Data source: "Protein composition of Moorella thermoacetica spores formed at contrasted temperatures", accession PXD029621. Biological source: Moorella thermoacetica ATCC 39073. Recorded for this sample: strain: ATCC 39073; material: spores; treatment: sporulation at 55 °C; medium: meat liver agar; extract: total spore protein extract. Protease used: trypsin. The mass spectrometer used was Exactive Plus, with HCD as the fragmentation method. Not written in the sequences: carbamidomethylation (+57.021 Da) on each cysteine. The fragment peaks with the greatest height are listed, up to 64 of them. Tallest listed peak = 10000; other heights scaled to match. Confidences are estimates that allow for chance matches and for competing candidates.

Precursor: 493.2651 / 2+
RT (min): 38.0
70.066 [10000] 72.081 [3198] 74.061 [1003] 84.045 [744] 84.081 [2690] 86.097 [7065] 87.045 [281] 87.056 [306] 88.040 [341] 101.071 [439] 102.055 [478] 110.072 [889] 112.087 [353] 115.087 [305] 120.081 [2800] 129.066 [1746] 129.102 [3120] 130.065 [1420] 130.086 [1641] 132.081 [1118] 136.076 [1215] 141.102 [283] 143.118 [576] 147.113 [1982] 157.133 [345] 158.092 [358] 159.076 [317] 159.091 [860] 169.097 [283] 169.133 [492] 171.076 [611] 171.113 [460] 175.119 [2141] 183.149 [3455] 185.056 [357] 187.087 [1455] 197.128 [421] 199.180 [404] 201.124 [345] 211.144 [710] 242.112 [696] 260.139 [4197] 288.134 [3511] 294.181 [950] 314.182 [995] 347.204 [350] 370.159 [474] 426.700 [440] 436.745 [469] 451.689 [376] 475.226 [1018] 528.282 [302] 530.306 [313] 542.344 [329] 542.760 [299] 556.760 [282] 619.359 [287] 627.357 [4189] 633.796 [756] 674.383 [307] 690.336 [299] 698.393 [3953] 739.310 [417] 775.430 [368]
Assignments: y1 at 175.12, y4 at 530.31, y5 at 627.36, y5 2+ at 314.18, y6 at 698.39, b2 at 288.13, y1-NH3 at 158.09, a1 at 74.06, a2 at 260.14, AP-CO internal at 141.10, AP internal at 169.10, imm P at 70.07, imm Q-NH3 at 84.05, imm L/I at 86.10, imm N at 87.06, imm Q at 101.07, imm R-NH3 at 112.09, imm W at 159.09
Assignment: TWAPNLQR (high)
PTMs: none | Molecular formula: C44H68N14O12 | Calculated mass: 984.5141 Da | Precursor error: +1.6 ppm | Explained intensity: 50% | Bonds covered: 4 of 7 | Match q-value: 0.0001 | Measured neutral mass: 984.516 Da